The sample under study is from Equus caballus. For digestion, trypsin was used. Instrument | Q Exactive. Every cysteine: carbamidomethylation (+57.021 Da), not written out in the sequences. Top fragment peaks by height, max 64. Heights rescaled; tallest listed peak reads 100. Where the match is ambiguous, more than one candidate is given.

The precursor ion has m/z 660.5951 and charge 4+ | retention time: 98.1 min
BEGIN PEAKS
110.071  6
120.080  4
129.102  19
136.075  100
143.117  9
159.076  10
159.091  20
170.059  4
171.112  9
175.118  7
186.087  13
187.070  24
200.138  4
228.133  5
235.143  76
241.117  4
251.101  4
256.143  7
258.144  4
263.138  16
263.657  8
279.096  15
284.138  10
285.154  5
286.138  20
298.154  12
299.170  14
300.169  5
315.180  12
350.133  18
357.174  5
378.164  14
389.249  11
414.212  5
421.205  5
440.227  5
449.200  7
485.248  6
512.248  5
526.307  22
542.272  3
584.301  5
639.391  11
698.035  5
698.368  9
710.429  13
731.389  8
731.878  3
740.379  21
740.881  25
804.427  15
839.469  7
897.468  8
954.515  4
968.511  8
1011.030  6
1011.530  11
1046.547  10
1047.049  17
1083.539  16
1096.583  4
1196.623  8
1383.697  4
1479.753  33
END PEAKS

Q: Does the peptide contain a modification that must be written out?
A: No, there is none to report.

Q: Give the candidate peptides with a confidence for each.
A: VYDAVANLWKPWLDEEAIHTLR (confidence 99%)

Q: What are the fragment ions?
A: 110.071: immonium H | 136.075: immonium Y | 143.117: AV-CO internal | 159.076: DA-CO internal | 159.091: immonium W | 171.112: AV internal | 175.118: y1 | 186.087: AN internal | 187.070: DA internal | 200.138: NL-CO internal | 228.133: NL internal | 235.143: a2 | 251.101: YD-CO internal | 256.143: PW-CO internal | 263.138: b2 | 263.657: y4(2+) | 279.096: YD internal | 284.138: PW internal | 285.154: VAN internal | 286.138: DAV internal | 299.170: ANL internal | 300.169: LW internal | 315.180: WK internal | 350.133: YDA internal | 357.174: DAVA internal | 378.164: b3 | 389.249: y3 | 414.212: NLW internal | 421.205: a4 | 449.200: b4 | 485.248: ANLW internal | 512.248: PWLD internal | 526.307: y4 | 542.272: y9(2+) | 639.391: y5 | 698.035: y17(3+) | 698.368: y17(3+) isotope | 710.429: y6 | 740.379: y12(2+) | 740.881: y12(2+) isotope | 804.427: y13(2+) | 839.469: y7 | 897.468: y14(2+) | 968.511: y8 | 1011.030: y16(2+) | 1011.530: y16(2+) isotope | 1046.547: y17(2+) | 1047.049: y17(2+) isotope | 1083.539: y9 | 1196.623: y10 | 1479.753: y12